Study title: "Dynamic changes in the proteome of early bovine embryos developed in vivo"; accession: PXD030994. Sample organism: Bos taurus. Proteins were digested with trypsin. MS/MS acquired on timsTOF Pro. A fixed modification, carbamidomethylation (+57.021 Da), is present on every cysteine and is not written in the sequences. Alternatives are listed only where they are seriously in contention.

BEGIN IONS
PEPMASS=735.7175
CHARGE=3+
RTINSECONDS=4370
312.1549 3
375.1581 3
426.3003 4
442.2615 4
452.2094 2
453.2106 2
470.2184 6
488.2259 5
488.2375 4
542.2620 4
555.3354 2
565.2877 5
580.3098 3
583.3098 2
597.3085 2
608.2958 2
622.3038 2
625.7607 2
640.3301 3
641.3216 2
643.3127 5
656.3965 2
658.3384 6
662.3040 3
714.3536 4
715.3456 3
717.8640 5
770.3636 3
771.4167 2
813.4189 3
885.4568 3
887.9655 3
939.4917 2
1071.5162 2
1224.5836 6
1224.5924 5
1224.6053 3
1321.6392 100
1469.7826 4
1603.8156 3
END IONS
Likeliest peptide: DLTTGLGILPPGGEAVATETHR (0.90)
Mods: none
Explained intensity: 68%
Bond coverage: 10 of 21
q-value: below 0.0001
Species: Bos taurus
Measured neutral mass: 2204.131 Da
Residues whose order the peaks leave open: D1-T4, L6-G7, P11-A15, E19-R22
Assigned peaks:
ion	m/z
y4	542.2620
y5 +T	643.3127
y6 +A	714.3536
y7 +V	813.4189
y12	1224.5924
y13 +P	1321.6392
y14++ +L	717.8640
y18++	887.9655
b5	488.2375
b7 +LG	658.3384
b8 +I	771.4167
b3-H2O	312.1549
b5-H2O	470.2184
b6-H2O	583.3098
b7-H2O	640.3301